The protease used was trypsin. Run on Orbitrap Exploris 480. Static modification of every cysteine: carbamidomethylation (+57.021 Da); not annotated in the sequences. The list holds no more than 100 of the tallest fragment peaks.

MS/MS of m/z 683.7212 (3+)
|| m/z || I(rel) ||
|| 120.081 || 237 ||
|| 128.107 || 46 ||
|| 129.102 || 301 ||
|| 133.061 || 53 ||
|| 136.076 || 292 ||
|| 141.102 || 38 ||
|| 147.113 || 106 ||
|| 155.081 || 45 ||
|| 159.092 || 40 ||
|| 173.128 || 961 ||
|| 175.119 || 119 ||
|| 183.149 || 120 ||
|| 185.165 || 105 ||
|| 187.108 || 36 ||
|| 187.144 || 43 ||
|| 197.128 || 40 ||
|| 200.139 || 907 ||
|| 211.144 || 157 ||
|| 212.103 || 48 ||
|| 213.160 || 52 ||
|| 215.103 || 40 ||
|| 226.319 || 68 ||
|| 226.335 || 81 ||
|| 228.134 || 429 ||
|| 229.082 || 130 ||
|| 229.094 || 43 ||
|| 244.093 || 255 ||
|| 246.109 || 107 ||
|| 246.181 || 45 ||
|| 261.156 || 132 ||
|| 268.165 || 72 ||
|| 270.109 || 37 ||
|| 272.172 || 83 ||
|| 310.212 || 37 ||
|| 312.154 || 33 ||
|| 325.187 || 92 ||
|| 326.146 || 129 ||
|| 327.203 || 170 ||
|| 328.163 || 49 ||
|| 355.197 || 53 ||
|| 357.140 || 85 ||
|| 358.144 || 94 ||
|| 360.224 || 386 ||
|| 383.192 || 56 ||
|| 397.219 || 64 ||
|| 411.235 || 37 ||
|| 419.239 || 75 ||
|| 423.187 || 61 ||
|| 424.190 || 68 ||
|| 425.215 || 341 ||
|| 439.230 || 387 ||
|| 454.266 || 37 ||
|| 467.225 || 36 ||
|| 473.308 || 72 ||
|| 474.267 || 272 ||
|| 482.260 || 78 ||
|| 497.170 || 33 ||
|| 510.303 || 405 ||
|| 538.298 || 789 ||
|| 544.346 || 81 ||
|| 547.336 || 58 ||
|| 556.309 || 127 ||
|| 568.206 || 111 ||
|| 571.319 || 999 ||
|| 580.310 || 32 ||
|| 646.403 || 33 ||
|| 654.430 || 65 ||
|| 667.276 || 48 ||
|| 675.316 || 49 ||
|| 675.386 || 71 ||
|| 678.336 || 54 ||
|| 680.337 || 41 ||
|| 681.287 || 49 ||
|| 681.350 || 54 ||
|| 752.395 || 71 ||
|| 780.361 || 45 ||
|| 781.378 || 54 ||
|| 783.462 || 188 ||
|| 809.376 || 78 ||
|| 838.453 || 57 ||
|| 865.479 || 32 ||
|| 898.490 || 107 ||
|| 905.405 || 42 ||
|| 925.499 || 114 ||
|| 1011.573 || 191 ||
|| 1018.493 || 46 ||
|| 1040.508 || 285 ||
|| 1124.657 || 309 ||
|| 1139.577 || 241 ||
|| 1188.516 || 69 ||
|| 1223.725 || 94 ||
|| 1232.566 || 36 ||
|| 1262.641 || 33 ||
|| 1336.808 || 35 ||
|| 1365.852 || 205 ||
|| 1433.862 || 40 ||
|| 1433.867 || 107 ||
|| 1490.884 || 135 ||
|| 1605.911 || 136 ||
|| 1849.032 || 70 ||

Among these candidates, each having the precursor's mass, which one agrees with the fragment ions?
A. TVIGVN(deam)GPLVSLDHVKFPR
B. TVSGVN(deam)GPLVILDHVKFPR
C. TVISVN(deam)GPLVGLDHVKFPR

Pick B, TVSGVN(deam)GPLVILDHVKFPR. b and y ions matched: 9 for A, 16 for B and 9 for C.

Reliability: 0.98
Fragment matches:
imm. F: 120.081
a2: 173.128
y1: 175.119
internal-GPL: 268.165
internal-N(deam)GP: 270.109
y2: 272.172
internal-PLV: 310.212
internal-N(deam)GPL: 383.192
y3: 419.239
y4: 547.336
y5: 646.403
y6: 783.462
y7: 898.490
b10: 925.499
y8: 1011.573
y9: 1124.657
y10: 1223.725
y11: 1336.808
y12: 1433.862
y13: 1490.884
y14: 1605.911
y17: 1849.032